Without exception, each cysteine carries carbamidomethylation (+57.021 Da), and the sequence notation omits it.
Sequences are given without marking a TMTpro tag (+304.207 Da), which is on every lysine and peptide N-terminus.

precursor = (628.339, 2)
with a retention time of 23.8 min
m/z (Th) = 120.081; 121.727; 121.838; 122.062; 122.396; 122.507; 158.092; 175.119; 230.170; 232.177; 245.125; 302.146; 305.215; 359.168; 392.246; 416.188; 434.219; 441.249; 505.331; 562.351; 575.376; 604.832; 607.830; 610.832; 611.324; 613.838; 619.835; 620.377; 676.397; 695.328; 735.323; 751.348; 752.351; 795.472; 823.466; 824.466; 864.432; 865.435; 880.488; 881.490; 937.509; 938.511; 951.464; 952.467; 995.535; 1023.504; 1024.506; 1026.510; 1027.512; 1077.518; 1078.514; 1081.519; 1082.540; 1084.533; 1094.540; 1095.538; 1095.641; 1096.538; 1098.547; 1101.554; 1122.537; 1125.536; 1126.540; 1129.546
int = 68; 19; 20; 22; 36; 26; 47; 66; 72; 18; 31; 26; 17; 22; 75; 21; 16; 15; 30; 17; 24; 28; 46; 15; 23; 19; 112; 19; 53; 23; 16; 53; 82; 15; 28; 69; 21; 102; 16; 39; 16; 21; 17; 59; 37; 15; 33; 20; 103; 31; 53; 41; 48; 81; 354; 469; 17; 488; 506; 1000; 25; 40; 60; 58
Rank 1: SLGGGFGGGSR
Assignment confidence: 90%
PTMs: only the fixed ones | Formula: C47[13C]7H87N15[15N]2O17 | Calculated mass: 1254.6641 Da | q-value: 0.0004 | Source protein: Keratin, type I cytoskeletal 9 (KRT9, P35527) | Location: 85-95 | Order not fixed by the main ion series: G9-S10
Assigned peaks: 175.12 [y(1)]; 751.35 [y(9)]; 864.43 [y(10)]; 392.25 [b(1)]; 505.33 [b(2)]; 562.35 [b(3)]; 676.40 [b(5)]; 823.47 [b(6)]; 880.49 [b(7)]; 937.51 [b(8)]; 158.09 [y(1)-NH3]; 245.13 [y(2)-NH3]; 302.15 [y(3)-NH3]; 359.17 [y(4)-NH3]; 416.19 [y(5)-NH3]; 795.47 [a(6)]; 120.08 [immonium F]; 305.22 [intact tag]

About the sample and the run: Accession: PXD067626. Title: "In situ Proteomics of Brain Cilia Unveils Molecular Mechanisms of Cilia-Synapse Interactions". The biological material was derived from Mus musculus. Sample conditions: extract: streptavidin-enriched biotinylated proteins; fraction: fraction 8. The digesting enzyme was trypsin. Peptides were fragmented with HCD.